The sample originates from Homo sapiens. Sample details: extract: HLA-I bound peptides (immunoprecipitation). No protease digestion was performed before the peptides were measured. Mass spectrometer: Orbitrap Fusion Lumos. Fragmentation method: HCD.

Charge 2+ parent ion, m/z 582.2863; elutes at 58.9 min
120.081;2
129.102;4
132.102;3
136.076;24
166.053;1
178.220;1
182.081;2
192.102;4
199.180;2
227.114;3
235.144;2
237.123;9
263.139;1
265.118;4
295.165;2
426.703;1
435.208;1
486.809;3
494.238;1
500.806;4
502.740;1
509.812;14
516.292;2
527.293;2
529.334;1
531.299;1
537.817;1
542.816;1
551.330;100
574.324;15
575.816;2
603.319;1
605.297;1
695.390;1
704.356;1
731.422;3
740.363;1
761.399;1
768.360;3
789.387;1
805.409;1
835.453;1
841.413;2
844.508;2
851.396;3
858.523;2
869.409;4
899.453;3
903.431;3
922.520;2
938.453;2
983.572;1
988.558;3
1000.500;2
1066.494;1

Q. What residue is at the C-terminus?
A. Leucine or isoleucine, L/I.

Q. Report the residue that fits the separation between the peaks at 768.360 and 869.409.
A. Difference 101.049, in line with threonine (T) (residue mass 101.048).

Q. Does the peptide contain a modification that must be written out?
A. Yes, it bears oxidation on M6.

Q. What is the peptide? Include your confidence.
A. YTDKIM(ox)TYL (99%)

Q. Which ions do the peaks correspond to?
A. {"y1": 132.102, "y2": 295.165, "y7": 899.453, "y8": 1000.500, "b2": 265.118, "b6": 768.360, "b7": 869.409, "b7²⁺": 435.208, "y7-CH4SO": 835.453, "b5-H2O": 603.319, "b7-CH4SO": 805.409, "b7-H2O": 851.396, "a2": 237.123, "a6": 740.363, "a7": 841.413, "imm Y": 136.076}

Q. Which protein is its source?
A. Cytosolic purine 5'-nucleotidase (NT5C2, P49902), residues 255 to 263.

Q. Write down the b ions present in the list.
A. b2, b6 and b7.

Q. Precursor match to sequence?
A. Referenced to the computed m/z of 582.2863, the error is 0.0 ppm.